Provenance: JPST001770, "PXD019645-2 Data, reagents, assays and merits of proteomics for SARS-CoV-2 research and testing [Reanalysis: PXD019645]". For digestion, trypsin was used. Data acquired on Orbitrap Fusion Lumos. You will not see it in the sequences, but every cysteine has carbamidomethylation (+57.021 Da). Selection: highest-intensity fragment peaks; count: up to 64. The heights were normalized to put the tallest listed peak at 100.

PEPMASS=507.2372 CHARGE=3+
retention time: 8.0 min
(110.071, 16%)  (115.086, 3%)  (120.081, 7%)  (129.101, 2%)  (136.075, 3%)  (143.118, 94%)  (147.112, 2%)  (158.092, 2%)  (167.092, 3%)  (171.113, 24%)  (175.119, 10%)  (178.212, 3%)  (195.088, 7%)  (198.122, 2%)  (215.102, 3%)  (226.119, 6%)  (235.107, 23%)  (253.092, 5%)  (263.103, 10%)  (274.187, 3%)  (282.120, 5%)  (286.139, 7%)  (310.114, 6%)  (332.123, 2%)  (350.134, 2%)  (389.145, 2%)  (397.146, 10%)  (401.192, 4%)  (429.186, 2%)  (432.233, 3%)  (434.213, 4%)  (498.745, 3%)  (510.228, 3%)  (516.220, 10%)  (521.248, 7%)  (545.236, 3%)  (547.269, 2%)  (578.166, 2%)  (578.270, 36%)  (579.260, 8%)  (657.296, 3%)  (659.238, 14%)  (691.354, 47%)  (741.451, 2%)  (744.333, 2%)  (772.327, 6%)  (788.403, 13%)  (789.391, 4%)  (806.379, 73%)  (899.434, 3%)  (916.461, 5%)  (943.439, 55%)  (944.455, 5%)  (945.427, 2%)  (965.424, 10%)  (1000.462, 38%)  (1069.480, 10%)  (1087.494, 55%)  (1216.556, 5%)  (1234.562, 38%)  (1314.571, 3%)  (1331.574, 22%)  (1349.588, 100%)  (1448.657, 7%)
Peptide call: AVDFSGHDLGSCVR
ID confidence: confident, 99%
Precursor error: +0.8 ppm
Backbone bonds with an ion: 13 of 13
Explained peaks:
Imm-H	110.071
Imm-F	120.081
a2	143.118
y1-NH3	158.092
int GH-CO	167.092
b2	171.113
y1	175.119
int GH	195.088
int VD	215.102
int FS	235.107
int HD	253.092
int DF	263.103
y2	274.187
int SGH	282.120
b3	286.139
int GHD	310.114
int DFS-H2O	332.123
int DFS	350.134
int SGHD	397.146
int FSGH	429.186
y3	434.213
y4	521.248
y5	578.270
y6	691.354
y7	806.379
y8	943.439
y9	1000.462
y10-H2O	1069.480
y10	1087.494
y11-H2O	1216.556
y11	1234.562
y12-H2O	1331.574
y12	1349.588
y13	1448.657